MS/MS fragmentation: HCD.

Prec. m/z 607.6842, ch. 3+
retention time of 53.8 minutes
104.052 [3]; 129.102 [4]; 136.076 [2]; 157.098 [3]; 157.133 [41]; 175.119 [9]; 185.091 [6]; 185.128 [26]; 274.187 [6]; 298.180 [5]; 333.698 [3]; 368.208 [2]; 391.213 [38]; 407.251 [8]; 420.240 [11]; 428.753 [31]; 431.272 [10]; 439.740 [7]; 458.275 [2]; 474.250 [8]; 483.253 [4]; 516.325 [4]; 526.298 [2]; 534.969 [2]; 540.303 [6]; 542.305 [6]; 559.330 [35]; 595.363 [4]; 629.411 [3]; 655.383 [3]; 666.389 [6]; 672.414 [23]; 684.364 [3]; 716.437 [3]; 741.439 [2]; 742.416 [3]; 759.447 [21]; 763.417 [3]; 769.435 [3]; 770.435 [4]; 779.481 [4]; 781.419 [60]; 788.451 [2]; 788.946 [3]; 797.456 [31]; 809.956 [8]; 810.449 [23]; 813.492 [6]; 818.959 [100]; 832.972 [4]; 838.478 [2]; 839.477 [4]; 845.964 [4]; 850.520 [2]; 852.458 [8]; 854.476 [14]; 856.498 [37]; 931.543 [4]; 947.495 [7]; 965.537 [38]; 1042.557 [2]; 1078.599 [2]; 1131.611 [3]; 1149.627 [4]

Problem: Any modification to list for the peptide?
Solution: Yes, the peptide bears citrullination on R14.

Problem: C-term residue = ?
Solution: Arginine, R.

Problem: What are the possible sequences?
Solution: LAPLRLDADPSLQR(cit)VR (secure, 99%)

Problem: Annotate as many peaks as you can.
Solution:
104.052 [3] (?); 129.102 [4] (?); 136.076 [2] (?); 157.098 [3] (int(PS-CO)); 157.133 [41] (a2); 175.119 [9] (y1); 185.091 [6] (int(PS)); 185.128 [26] (b2); 274.187 [6] (y2); 298.180 [5] (?); 333.698 [3] (?); 368.208 [2] (?); 391.213 [38] (?); 407.251 [8] (?); 420.240 [11] (y7-NH3++); 428.753 [31] (y7++); 431.272 [10] (y3); 439.740 [7] (?); 458.275 [2] (?); 474.250 [8] (?); 483.253 [4] (?); 516.325 [4] (?); 526.298 [2] (?); 534.969 [2] (?); 540.303 [6] (?); 542.305 [6] (y4-NH3); 559.330 [35] (y4); 595.363 [4] (?); 629.411 [3] (?); 655.383 [3] (y5-NH3); 666.389 [6] (int(PLRLDA)); 672.414 [23] (y5); 684.364 [3] (?); 716.437 [3] (?); 741.439 [2] (y6-H2O); 742.416 [3] (y6-NH3); 759.447 [21] (y6); 763.417 [3] (?); 769.435 [3] (?); 770.435 [4] (y13++); 779.481 [4] (b7); 781.419 [60] (?); 788.451 [2] (?); 788.946 [3] (?); 797.456 [31] (?); 809.956 [8] (y14-H2O++); 810.449 [23] (y14-NH3++); 813.492 [6] (?); 818.959 [100] (y14++); 832.972 [4] (?); 838.478 [2] (?); 839.477 [4] (y7-NH3); 845.964 [4] (y15-NH3++); 850.520 [2] (b8); 852.458 [8] (?); 854.476 [14] (y15++); 856.498 [37] (y7); 931.543 [4] (?); 947.495 [7] (?); 965.537 [38] (b9); 1042.557 [2] (y9); 1078.599 [2] (?); 1131.611 [3] (b11-H2O); 1149.627 [4] (b11)

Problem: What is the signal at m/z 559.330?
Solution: m/z 559.330, ion y4, the last 4 residues (QRVR), charge 1+.

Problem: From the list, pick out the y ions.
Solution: y1, y2, y3, y4, y5, y6, y7, y9, y13, y14 and y15.

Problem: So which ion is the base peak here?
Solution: The signal at m/z 818.959 corresponds to y14++, namely the last 14 residues (PLRLDADPSLQRVR), charge 2+.

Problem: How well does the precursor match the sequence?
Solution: m/z calculated: 607.6829. Resulting error: +2.2 ppm.